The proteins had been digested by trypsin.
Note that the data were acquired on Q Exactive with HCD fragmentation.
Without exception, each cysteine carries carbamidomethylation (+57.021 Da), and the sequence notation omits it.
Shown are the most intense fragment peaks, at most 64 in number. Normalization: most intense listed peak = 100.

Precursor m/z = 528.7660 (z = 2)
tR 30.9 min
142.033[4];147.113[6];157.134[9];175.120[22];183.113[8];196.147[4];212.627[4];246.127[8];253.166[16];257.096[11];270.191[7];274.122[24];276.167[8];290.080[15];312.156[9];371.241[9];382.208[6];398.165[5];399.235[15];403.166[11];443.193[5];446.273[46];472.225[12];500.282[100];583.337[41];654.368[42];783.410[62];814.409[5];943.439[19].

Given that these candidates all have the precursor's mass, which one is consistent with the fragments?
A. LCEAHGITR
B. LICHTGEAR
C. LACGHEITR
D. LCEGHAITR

A - LCEAHGITR.

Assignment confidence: very high
Interpreted peaks: 783.410 -> y7 | 446.273 -> y4 | 654.368 -> y6 | 583.337 -> y5 | 274.122 -> b2 | 175.120 -> y1 | 943.439 -> y8 | 290.080 -> internal CE | 472.225 -> y8(2+) | 403.166 -> b3 | 371.241 -> y3-H2O | 276.167 -> y2 | 246.127 -> a2